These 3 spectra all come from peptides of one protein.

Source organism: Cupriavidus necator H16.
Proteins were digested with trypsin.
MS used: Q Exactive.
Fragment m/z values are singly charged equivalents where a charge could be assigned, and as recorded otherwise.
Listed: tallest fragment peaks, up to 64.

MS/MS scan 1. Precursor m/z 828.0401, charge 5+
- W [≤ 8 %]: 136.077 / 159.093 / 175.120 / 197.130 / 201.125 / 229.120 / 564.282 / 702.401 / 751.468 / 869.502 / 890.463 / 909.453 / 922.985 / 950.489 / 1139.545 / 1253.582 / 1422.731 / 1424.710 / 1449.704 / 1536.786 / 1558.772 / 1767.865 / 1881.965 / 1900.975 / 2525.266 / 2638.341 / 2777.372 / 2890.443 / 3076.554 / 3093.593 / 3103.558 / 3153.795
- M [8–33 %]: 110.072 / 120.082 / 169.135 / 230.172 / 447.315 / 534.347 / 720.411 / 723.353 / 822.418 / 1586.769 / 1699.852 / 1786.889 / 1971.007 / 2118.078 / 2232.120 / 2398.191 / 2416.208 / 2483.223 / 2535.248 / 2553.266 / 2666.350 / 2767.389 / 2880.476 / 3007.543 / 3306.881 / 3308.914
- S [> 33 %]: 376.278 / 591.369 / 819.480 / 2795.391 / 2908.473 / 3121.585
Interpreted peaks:
Imm-H 110.072
Imm-F 120.082
PV-28 internal 169.135
PV internal 197.130
LS internal 201.125
VE internal 229.120
whole tag 230.172
y(1) 376.278
y(2) 447.315
y(3) 534.347
PSHLE internal 564.282
y(4) 591.369
y(5)-18 702.401
y(5) 720.411
b(5) 723.353
y(6) 819.480
b(6) 822.418
b(7) 909.453
b(17)^2 950.489
b(9) 1139.545
b(11) 1253.582
b(13) 1449.704
a(14) 1558.772
b(14) 1586.769
b(15) 1699.852
b(16) 1786.889
b(17)-18 1881.965
b(18) 1971.007
b(19) 2118.078
b(20) 2232.120
b(22)-18 2398.191
b(22) 2416.208
a(23) 2525.266
b(23)-18 2535.248
b(23) 2553.266
a(24) 2638.341
b(24) 2666.350
a(25) 2767.389
b(25)-18 2777.372
b(25) 2795.391
a(26) 2880.476
b(26)-18 2890.443
b(26) 2908.473
b(27) 3007.543
a(28) 3093.593
b(28)-18 3103.558
b(28) 3121.585
Candidate: (+229.16)-GFSSDVSTEGGPVHLSLAFNPSHLEIVNPVVEGSAK(+229.16)
Confidence: 0.99

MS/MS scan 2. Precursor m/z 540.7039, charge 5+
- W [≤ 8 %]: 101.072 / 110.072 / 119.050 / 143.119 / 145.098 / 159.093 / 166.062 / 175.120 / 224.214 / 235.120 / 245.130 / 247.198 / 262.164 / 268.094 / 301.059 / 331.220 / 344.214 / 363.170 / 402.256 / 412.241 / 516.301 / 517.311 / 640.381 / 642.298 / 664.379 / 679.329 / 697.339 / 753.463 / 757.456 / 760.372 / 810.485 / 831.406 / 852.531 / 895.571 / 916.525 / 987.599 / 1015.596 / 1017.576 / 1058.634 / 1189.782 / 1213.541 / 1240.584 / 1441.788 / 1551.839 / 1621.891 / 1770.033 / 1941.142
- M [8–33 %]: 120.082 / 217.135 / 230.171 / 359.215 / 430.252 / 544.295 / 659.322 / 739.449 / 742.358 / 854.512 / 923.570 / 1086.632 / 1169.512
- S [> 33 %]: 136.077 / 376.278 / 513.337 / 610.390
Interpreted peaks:
Imm-Q 101.072
Imm-H 110.072
Imm-F 120.082
Imm-Y 136.077
PF-28 internal 217.135
whole tag 230.171
PH internal 235.120
PF internal 245.130
a(1) 331.220
b(1) 359.215
y(1) 376.278
a(2) 402.256
b(2)-18 412.241
b(2) 430.252
y(2) 513.337
a(3) 516.301
b(3) 544.295
y(3) 610.390
b(4)-17 642.298
b(4) 659.322
y(4)-18 739.449
b(5)-18 742.358
y(4) 757.456
b(5) 760.372
b(6) 831.406
y(5) 854.512
y(6) 1017.576
b(11) 1441.788
b(12)-18 1551.839
y(12) 1770.033
Candidate: (+229.16)-EANDTAVIRLEQLYPFPHK(+229.16)
Confidence: 0.99

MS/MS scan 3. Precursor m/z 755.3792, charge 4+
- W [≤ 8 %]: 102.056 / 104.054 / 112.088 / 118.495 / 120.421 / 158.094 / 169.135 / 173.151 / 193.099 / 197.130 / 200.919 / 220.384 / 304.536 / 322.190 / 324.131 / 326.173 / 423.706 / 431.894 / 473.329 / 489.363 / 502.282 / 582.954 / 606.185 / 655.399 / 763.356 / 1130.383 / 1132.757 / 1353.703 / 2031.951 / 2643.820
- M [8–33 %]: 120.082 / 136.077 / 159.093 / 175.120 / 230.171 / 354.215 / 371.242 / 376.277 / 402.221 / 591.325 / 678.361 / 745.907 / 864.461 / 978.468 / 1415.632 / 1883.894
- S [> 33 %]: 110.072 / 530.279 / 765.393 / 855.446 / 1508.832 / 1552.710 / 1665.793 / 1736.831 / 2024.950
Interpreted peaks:
Imm-E 102.056
Imm-M 104.054
Imm-H 110.072
Imm-R-17 112.088
Imm-F 120.082
Imm-Y 136.077
y(1)-17 158.094
Imm-W 159.093
PV-28 internal 169.135
y(1) 175.120
PV internal 197.130
whole tag 230.171
HLA internal 322.190
GEH internal 324.131
PLD internal 326.173
y(3)-17 354.215
y(3) 371.242
b(2) 402.221
a(3) 502.282
b(3) 530.279
y(5) 591.325
y(6) 678.361
y(7) 765.393
b(6) 855.446
y(8) 864.461
y(13) 1353.703
b(11) 1415.632
b(12) 1552.710
b(13) 1665.793
b(14) 1736.831
b(15) 1883.894
b(17)-17 2024.950
Candidate: (+229.16)-GDQPLDWGMGEHLAFASLVSSGYPVR
Confidence: 0.99

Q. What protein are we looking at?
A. 2-oxoglutarate dehydrogenase E1 component (odhA, Q59106).

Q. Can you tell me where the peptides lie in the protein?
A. GFSSDVSTEGGPVHLSLAFNPSHLEIVNPVVEGSAK (304-339), GDQPLDWGMGEHLAFASLVSSGYPVR (593-618), EANDTAVIRLEQLYPFPHK (846-864).

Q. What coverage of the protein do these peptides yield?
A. Of the 950 residues in the protein, the peptides cover 81, or 9%.